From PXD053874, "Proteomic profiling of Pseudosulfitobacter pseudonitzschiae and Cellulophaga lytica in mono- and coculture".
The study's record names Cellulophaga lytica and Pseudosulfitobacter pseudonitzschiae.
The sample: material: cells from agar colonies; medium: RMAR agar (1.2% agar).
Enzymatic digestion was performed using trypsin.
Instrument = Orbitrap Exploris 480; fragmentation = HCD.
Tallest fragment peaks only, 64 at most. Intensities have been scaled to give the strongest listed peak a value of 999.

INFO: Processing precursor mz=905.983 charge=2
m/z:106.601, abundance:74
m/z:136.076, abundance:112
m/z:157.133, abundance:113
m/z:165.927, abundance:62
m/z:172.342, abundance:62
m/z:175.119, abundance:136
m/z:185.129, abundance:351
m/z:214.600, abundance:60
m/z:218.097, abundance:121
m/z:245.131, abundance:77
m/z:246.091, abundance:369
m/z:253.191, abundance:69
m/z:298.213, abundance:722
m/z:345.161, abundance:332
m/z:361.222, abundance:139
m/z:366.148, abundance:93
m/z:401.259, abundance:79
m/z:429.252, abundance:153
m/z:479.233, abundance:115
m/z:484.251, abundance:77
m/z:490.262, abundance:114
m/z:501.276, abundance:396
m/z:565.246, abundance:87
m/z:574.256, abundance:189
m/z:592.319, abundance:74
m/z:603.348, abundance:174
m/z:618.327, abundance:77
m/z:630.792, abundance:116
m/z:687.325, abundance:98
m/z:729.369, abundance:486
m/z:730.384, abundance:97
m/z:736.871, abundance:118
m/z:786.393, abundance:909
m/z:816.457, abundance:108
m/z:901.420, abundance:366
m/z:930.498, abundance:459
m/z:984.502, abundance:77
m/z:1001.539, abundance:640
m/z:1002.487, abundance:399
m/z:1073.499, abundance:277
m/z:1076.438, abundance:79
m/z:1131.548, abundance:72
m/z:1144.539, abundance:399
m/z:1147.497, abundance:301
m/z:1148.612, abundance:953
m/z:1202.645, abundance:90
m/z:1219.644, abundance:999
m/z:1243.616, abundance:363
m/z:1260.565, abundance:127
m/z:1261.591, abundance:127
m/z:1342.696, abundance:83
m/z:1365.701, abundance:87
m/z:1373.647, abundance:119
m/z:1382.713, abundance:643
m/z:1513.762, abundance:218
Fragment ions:
- y1 +R, 175.119
- y3 +SV, 361.222
- y4 +E, 490.262
- y5 +L, 603.348
- y7 +NV, 816.457
- y8 +N, 930.498
- y9 +A, 1001.539
- y9 2+, 501.276
- y10 +F, 1148.612
- y11 +A, 1219.644
- y12 +Y, 1382.713
- y13 +M, 1513.762
- b2 +AL, 185.129
- b3 +L, 298.213
- b4 +M, 429.252
- b5 +Y, 592.319
- y9-NH3, 984.502
- y12-NH3, 1365.701
- a2, 157.133
- a4, 401.259
- LM internal, 245.131
- MYA internal, 366.148
- LMYA internal, 479.233
- Y immonium, 136.076
Call: ALLMYAFANNVLESVR
Confidence: high, 99%
Close rivals: none found
Elemental formula: C82H131N21O23S
Calculated mass: 1809.9447 Da
Matched intensity: 53%
Cleavages seen: 12 of 15
Source protein: FeS assembly protein SufD (Celly_1515, F0R9K7)
Position in protein: 416-431
Observed mass: 1809.951 Da
Likely also present: NMVTGAAQMDGAILVVAATDGPMPQTR (3+), giving b2 246.091, b3 345.161, y6 729.369, y7 786.393, y8 901.420, y11 1144.539, b12 1147.497, y12 1243.616, b13 1260.565